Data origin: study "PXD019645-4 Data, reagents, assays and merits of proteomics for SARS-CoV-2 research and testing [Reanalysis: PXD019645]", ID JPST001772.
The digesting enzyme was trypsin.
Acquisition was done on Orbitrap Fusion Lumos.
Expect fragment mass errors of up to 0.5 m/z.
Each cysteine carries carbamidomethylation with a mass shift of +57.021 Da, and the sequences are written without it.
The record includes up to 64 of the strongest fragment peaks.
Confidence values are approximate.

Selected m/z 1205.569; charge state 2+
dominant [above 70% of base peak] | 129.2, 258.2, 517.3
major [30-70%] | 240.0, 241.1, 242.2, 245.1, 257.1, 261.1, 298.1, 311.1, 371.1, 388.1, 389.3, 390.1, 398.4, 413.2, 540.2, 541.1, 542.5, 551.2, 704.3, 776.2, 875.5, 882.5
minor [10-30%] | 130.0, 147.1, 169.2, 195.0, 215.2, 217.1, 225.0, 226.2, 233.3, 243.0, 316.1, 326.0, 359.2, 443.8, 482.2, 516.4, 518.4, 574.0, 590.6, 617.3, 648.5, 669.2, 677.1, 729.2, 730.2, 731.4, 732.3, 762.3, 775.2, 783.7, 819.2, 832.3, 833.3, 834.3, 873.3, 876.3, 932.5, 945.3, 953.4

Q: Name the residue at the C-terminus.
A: It is lysine (K).

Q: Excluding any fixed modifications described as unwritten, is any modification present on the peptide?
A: No, none to report.

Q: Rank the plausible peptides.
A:
1) DEAPYKEEEVCDTLTIELQK, probability 99%

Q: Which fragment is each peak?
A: [(147.1, "y1"), (217.1, "a2"), (245.1, "b2"), (257.1, "y2-H2O"), (298.1, "b3-H2O"), (316.1, "b3"), (388.1, "y3"), (413.2, "b4"), (517.3, "y4"), (518.4, "y4 13C"), (704.3, "b6"), (731.4, "y6"), (732.3, "y6 13C"), (945.3, "b8-NH3 or y8")]

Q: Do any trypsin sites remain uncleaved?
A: Cleavage was missed after K6, for a total of 1.

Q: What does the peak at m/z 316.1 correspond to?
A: m/z 316.1, ion b3, the first 3 residues (DEA), charge 1+.

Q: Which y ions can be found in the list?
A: y1, y3, y4 and y6.

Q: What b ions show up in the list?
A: b2, b3, b4 and b6.